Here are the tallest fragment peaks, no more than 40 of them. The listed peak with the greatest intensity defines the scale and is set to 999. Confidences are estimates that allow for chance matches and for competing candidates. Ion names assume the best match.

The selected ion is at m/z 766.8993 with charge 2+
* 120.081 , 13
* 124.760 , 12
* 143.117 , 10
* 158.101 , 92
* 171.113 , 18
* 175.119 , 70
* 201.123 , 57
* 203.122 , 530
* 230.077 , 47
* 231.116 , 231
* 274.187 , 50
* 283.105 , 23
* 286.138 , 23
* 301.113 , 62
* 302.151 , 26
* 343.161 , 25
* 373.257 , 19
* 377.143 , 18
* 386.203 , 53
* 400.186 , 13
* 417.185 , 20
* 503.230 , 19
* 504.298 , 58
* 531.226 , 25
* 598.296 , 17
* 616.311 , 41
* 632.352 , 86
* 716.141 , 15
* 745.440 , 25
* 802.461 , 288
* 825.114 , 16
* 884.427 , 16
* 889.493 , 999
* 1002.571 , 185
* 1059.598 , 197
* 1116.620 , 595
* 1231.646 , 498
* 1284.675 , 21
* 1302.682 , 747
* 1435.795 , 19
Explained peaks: 175.119 y1 +R; 274.187 y2 +V; 373.257 y3 +V; 504.298 y4 +M; 632.352 y5 +Q; 745.440 y6 +L; 802.461 y7 +G; 889.493 y8 +S; 1002.571 y9 +I; 1059.598 y10 +G; 1116.620 y11 +G; 1231.646 y12 +D; 1302.682 y13 +A; 231.116 b2 +MV; 302.151 b3 +A; 417.185 b4 +D; 531.226 b6 +GG; 1284.675 y13-H2O; 203.122 a2; 503.230 a6; 143.117 int(VA-CO); 171.113 int(VA); 201.123 int(IS); 230.077 int(DGG); 286.138 int(VAD); 301.113 int(ADGG); 343.161 int(VADG); 386.203 int(SGLQ)
Suggested sequence: MVADGGISGLQMVVR - 99%
Modified residues: none | Calculated mass: 1531.7851 Da | Share of listed intensity explained: 94% | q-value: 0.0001 | Measured neutral mass: 1531.784 Da | Residues the ladder does not order: M1-V2

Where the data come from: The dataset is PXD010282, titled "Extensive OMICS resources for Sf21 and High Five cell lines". Species in the dataset: Spodoptera frugiperda and Trichoplusia ni. The peptides result from digestion with trypsin. Where isotope peaks gave a fragment's charge, it was converted to its singly charged m/z.